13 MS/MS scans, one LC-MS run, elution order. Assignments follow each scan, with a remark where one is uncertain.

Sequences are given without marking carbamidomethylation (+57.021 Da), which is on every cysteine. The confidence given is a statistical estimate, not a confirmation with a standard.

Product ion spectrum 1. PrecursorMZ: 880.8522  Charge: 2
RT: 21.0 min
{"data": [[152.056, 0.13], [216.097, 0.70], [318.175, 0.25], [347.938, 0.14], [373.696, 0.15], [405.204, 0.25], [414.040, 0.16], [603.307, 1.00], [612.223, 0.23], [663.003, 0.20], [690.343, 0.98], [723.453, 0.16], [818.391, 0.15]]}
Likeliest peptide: SQSS(ph)DTEQQSPTSGGGK
Posterior probability: 0.35
Next best: SQS(ph)SDTEQQSPTSGGGK (0.30); SQSSDT(ph)EQQSPTSGGGK (0.25)
Fragment ions for the first candidate:
y4: 318.175
y5: 405.204
y7: 603.307
y8: 690.343
y9: 818.391
b2: 216.097

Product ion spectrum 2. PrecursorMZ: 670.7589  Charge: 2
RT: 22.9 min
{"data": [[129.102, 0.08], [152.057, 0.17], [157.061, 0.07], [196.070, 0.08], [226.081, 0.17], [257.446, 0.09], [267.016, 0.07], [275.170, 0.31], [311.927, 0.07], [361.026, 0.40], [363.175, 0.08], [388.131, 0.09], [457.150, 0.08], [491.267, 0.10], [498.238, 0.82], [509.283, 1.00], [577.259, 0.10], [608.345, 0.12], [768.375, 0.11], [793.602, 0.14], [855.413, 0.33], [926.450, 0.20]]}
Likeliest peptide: SCS(ph)ASCVPHGAK
Posterior probability: 0.80
Next best: S(ph)CSASCVPHGAK (0.15)
Fragment ions for the first candidate:
y3: 275.170
y5: 509.283
y6: 608.345
y7: 768.375
y8: 855.413
y9: 926.450
y1-H2O: 129.102
y10-H3PO4²⁺: 498.238
b4-H3PO4: 388.131
int(PHGA): 363.175

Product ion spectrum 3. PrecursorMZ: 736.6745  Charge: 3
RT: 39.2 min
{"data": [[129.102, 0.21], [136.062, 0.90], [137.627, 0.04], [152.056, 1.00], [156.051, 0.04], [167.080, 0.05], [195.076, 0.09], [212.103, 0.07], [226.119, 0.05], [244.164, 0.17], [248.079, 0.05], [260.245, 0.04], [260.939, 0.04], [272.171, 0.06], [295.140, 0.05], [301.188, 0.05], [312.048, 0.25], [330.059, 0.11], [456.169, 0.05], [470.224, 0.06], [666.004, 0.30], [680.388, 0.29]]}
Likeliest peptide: NPEDKS(ph)PQLSLS(ph)PRPASPK
Posterior probability: 0.25
Next best: NPEDKS(ph)PQLSLSPRPAS(ph)PK (0.20); NPEDKS(ph)PQLS(ph)LSPRPASPK (0.05)
Fragment ions for the first candidate:
y2: 244.164
b2: 212.103
b4: 456.169
y1-H2O: 129.102
y13-H3PO4²⁺: 680.388
b2-NH3: 195.076

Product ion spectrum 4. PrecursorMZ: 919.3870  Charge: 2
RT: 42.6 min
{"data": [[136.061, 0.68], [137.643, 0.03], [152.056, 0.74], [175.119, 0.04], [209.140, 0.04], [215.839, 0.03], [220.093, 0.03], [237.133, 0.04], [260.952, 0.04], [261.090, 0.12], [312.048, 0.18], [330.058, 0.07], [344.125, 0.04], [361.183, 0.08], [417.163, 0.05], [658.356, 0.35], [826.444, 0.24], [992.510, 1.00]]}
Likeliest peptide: METEADAPS(ph)PAPSLGER
Posterior probability: 0.90
Next best: nothing close
Fragment ions:
y1: 175.119
y3: 361.183
y6: 658.356
y8: 826.444
b2: 261.090
y10-H3PO4: 992.510
b3-H2O: 344.125
int(TEAD): 417.163

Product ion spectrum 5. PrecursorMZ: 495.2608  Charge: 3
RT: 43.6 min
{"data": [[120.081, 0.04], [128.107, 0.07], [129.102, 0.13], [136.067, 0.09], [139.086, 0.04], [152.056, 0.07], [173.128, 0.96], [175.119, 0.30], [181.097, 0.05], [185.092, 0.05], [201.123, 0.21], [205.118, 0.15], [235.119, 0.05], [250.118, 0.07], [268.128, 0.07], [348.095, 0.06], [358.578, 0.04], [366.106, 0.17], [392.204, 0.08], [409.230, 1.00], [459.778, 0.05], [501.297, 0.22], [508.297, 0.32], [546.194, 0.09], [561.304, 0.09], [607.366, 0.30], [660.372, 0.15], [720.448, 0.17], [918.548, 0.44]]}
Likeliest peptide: TVPST(ph)PTLVVPHR
Posterior probability: 0.95
Next best: nothing close
Fragment ions:
y1: 175.119
y3: 409.230
y3²⁺: 205.118
y4: 508.297
y5: 607.366
y6: 720.448
y8: 918.548
y8²⁺: 459.778
b2: 201.123
y3-NH3: 392.204
y9-H3PO4²⁺: 501.297
a2: 173.128
int(PS): 185.092
int(PH): 235.119
int(PST(ph)-H2O): 348.095
int(PST(ph)): 366.106

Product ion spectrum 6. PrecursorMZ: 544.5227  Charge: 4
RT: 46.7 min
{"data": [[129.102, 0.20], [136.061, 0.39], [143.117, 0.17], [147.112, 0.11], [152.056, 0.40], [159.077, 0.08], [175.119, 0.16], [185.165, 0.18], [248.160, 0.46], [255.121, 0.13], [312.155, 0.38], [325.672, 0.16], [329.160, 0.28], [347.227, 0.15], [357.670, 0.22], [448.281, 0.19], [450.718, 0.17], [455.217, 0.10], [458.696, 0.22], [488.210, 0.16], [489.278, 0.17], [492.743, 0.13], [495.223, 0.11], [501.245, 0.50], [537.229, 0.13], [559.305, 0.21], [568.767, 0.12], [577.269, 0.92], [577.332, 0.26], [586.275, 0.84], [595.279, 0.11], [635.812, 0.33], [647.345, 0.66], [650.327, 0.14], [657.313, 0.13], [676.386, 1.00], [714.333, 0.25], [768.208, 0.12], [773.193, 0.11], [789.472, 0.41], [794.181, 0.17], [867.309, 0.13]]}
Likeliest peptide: LS(ph)GGHSLHETSTVLVETVTK
Posterior probability: 0.50
Next best: LSGGHS(ph)LHETSTVLVETVTK (0.30)
Fragment ions for the first candidate:
y1: 147.112
y2: 248.160
y3: 347.227
y6: 676.386
y7: 789.472
y1-H2O: 129.102
y5-H2O: 559.305
b9-H3PO4²⁺: 450.718
b10-H3PO4²⁺: 501.245
b12-H3PO4²⁺: 595.279

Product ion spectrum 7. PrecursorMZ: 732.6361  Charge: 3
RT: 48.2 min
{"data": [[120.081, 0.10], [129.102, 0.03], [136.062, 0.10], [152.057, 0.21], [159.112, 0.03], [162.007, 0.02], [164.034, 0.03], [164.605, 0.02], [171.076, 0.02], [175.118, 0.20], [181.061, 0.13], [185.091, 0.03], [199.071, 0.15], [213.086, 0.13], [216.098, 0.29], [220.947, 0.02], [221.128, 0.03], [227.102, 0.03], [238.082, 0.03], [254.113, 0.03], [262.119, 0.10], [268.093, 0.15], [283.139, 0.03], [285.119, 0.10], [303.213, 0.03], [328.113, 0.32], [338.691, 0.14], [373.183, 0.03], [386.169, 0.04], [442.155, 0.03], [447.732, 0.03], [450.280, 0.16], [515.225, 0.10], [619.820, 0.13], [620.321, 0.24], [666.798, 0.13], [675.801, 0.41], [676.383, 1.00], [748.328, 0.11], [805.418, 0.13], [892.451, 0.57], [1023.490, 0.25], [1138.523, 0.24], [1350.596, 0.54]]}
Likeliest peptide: SQS(ph)TTFNPDDMSEPEFKR
Posterior probability: 0.55
Next best: SQSTT(ph)FNPDDMSEPEFKR (0.25); SQST(ph)TFNPDDMSEPEFKR (0.20)
Fragment ions for the first candidate:
y1: 175.118
y2: 303.213
y3: 450.280
y5: 676.383
y5²⁺: 338.691
y6: 805.418
y7: 892.451
y8: 1023.490
y9: 1138.523
y11: 1350.596
y11²⁺: 675.801
b2: 216.098
y11-H2O²⁺: 666.798
b2-NH3: 199.071
b3-H3PO4: 285.119
b4-H3PO4: 386.169
b7-H3PO4: 748.328
int(PD-CO): 185.091
int(PD): 213.086
int(EP): 227.102
int(FN): 262.119
int(PDD): 328.113
int(NPDD): 442.155
immonium F: 120.081

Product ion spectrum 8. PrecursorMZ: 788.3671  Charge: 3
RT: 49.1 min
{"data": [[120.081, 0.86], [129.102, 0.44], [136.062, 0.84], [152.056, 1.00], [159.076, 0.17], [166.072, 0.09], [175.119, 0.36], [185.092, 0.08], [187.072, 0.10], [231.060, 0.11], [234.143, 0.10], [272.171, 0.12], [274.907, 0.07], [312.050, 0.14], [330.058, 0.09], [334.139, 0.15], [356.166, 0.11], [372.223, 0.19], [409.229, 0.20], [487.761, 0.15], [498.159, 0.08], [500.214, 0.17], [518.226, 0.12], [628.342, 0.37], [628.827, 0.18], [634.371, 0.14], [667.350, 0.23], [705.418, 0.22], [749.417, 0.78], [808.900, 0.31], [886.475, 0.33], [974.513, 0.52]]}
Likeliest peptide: DAFTTICTVVNS(ph)PGDAPKPHR
Posterior probability: 0.90
Next best: nothing close
Fragment ions:
y1: 175.119
y3: 409.229
y5: 634.371
y6: 705.418
y9: 974.513
y9²⁺: 487.761
b2: 187.072
b3: 334.139
y12-H3PO4²⁺: 628.827
y15-H3PO4²⁺: 808.900
b5-H2O: 518.226
a2: 159.076
immonium F: 120.081

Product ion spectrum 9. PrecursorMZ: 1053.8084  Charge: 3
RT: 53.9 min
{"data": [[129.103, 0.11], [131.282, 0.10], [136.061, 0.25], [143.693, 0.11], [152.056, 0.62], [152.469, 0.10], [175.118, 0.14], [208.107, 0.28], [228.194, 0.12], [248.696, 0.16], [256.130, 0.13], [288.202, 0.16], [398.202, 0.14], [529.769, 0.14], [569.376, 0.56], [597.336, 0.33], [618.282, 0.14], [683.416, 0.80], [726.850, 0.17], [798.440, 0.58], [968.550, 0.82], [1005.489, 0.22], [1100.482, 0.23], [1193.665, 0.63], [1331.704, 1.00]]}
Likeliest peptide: QPPGTQQSHSS(ph)PGEITSS(ph)PQGLDNPALLR
Posterior probability: 0.25
Next best: QPPGTQQSHS(ph)SPGEITSS(ph)PQGLDNPALLR (0.05); QPPGTQQSHS(ph)S(ph)PGEITSSPQGLDNPALLR (0.05); QPPGTQQSHSS(ph)PGEITS(ph)SPQGLDNPALLR (0.05)
Fragment ions for the first candidate:
y1: 175.118
y2: 288.202
y5: 569.376
y6: 683.416
y7: 798.440
y9: 968.550
y11: 1193.665
y11²⁺: 597.336
b2-H2O: 208.107
int(PGT): 256.130

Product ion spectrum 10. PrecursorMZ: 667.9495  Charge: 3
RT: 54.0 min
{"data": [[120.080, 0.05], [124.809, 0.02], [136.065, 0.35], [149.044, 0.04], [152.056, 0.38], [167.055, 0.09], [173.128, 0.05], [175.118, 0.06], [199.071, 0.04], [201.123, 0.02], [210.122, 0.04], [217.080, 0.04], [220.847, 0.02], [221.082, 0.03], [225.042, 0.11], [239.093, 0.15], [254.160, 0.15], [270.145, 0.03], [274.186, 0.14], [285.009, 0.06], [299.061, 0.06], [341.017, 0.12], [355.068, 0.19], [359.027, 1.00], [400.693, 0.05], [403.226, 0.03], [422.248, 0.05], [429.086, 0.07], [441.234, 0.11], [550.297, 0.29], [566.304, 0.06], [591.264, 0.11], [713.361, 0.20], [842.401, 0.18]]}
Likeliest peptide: RPS(ph)VASSVS(ph)EEYFEVR
Posterior probability: 0.45
Next best: RPS(ph)VASS(ph)VSEEYFEVR (0.30); RPS(ph)VAS(ph)SVSEEYFEVR (0.20)
Fragment ions for the first candidate:
y1: 175.118
y2: 274.186
y3: 403.226
y4: 550.297
y5: 713.361
y6: 842.401
b2: 254.160
b5: 591.264
b4-H3PO4: 422.248
immonium F: 120.080

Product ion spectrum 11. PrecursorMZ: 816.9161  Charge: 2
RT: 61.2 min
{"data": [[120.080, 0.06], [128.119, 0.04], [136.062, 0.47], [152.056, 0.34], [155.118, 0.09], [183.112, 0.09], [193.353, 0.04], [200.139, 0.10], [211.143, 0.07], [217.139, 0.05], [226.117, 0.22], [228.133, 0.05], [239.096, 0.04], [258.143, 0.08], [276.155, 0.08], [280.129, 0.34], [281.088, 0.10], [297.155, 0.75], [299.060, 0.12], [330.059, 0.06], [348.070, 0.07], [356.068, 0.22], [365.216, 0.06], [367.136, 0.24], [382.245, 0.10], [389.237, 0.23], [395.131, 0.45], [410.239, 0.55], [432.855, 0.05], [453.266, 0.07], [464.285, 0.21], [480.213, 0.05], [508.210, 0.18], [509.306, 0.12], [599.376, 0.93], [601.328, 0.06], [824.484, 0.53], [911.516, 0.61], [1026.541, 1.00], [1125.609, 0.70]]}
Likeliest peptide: S(ph)LNLVDSPQPLLEK
Posterior probability: 0.99
Next best: nothing close
Fragment ions:
y2: 276.155
y3: 389.237
y5: 599.376
y7: 824.484
y8: 911.516
y9: 1026.541
y10: 1125.609
b2: 281.088
b3: 395.131
b4: 508.210
y2-H2O: 258.143
b2-H3PO4: 183.112
b3-H3PO4: 297.155
b4-H3PO4: 410.239
b5-H3PO4: 509.306
a3: 367.136
int(LN-CO): 200.139
int(PL): 211.143
int(PQ): 226.117
int(LN): 228.133
int(PLLE): 453.266

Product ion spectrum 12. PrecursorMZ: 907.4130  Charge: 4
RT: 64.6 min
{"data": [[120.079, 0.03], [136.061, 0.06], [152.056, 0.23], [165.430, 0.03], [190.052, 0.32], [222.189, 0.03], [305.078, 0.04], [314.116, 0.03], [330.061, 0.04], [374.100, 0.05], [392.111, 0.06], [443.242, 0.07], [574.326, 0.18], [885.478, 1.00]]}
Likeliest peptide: (ac)-M(ox)DSAGQDINLNS(ph)PNKGLLSDSMTDVPVDTGVAAR
Posterior probability: 0.35
Next best: (ac)-M(ox)DSAGQDINLNSPNKGLLSDS(ph)MTDVPVDTGVAAR (0.10); (ac)-M(ox)DSAGQDINLNSPNKGLLS(ph)DSMTDVPVDTGVAAR (0.10); (ac)-M(ox)DSAGQDINLNSPNKGLLSDSMT(ph)DVPVDTGVAAR (0.05)
Fragment ions for the first candidate:
y6: 574.326
y9: 885.478
y9²⁺: 443.242
b1: 190.052
b2: 305.078
b3: 392.111
b3-H2O: 374.100

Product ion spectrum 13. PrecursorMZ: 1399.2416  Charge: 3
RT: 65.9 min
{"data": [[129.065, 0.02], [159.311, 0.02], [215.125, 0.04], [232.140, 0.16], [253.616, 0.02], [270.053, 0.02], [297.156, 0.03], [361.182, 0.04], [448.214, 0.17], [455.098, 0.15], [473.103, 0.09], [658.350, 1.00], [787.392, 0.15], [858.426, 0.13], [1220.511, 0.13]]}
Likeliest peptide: NLS(ph)PSQEEAGLEDGVSGEIS(ph)DTELEQTDSCAEPLSEGR
Posterior probability: 0.10
Next best: NLS(ph)PSQEEAGLEDGVS(ph)GEISDTELEQTDSCAEPLSEGR (0.10); NLS(ph)PS(ph)QEEAGLEDGVSGEISDTELEQTDSCAEPLSEGR (0.10); NLS(ph)PSQEEAGLEDGVSGEISDT(ph)ELEQTDSCAEPLSEGR (0.05)
Fragment ions for the first candidate:
y2: 232.140
y3: 361.182
y4: 448.214
y6: 658.350
y7: 787.392
y8: 858.426
y11: 1220.511
b3-H3PO4: 297.156
int(AG): 129.065

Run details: Taxonomy: Homo sapiens. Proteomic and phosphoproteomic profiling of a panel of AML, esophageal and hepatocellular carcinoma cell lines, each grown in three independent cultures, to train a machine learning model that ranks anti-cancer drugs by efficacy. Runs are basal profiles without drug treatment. The protein sample was treated with trypsin for digestion. Measurements were performed with Q Exactive Plus as the instrument.